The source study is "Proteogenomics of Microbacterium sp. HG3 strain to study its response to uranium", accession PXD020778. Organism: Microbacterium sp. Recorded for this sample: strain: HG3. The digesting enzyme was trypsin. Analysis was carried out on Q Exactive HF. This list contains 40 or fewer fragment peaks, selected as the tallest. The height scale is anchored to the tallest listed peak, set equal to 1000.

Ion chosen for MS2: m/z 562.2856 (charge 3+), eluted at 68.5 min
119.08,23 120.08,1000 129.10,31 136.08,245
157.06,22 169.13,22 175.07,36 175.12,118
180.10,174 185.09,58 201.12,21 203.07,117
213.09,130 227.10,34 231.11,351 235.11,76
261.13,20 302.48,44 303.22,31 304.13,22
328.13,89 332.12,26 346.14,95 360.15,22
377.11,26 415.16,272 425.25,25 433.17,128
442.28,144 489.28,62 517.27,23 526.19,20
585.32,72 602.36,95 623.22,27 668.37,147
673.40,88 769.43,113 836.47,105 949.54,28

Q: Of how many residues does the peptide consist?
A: It has 14 residues.

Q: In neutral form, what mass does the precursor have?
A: Mass (neutral) 1683.835 Da, computed as (m/z − 1.00728) × 3.

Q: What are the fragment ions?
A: 303.22: y2, 489.28: y4, 602.36: y5, 673.40: y6, 836.47: y7, 949.54: y8, 261.13: b2, 129.10: y1-H2O, 136.08: Imm-Y

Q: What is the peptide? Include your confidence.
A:
1. LM[+15.9949]TC[+57.0215]DVLYALADRK: confident, 99%

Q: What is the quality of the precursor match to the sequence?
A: The theoretical value, m/z 562.2847, yields a relative error of +1.5 ppm.